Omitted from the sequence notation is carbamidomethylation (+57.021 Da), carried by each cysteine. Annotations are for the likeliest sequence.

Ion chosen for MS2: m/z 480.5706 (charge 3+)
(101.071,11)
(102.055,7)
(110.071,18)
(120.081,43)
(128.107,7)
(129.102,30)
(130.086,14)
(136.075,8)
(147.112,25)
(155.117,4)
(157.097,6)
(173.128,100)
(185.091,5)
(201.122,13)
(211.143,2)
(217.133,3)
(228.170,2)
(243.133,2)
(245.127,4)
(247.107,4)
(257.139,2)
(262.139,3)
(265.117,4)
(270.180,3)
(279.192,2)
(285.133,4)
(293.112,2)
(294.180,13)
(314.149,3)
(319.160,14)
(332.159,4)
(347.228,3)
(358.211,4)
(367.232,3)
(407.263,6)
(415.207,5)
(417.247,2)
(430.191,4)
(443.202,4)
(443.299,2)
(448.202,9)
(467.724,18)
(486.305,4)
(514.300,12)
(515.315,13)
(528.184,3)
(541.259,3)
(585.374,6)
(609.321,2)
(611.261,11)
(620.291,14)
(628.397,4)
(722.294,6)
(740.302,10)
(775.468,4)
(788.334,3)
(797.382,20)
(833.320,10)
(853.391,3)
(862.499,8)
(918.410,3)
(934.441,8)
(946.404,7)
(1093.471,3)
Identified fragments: 147.112 [y1] | 294.180 [y2] | 407.263 [y3] | 609.321 [y5] | 797.382 [y7] | 934.441 [y8] | 467.724 [y8^2+] | 541.259 [y9^2+] | 620.291 [y11^2+] | 201.122 [b2] | 918.410 [b9] | 129.102 [y1-H2O] | 130.086 [y1-NH3] | 173.128 [a2] | 157.097 [int(VG)] | 257.139 [int(FH-CO)] | 285.133 [int(FH)] | 443.202 [int(GTFH)] | 110.071 [imm H] | 120.081 [imm F]
Putative peptide: TVGTFHGMSDLFK [99%]
Molecular formula: C65H98N16O19S
Theoretical neutral mass: 1438.6915 Da
Precursor mass error: -1.1 ppm
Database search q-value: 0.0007
Source protein: Guanylate cyclase (LOC116296150, A0A6P8HXB2)
Location: 161-173
Precursor neutral mass: 1438.690 Da
Residues the ladder does not order: T1-V2, G3-T4, G7-M8
Looks chimeric with: VKLPFIEYEGDK (3+, m/z 479.93): 228.170 [b2] | 262.139 [y2] | 319.160 [y3] | 448.202 [y4] | 585.374 [b5] | 611.261 [y5] | 740.302 [y6] | 853.391 [y7]

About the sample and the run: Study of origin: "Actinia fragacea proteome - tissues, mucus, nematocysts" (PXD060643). Species: Actinia fragacea. Conditions of this sample: extract: SDT buffer protein extract, trypsin digest. Protein cleavage by trypsin. Spectra from Q Exactive HF, fragmentation method HCD.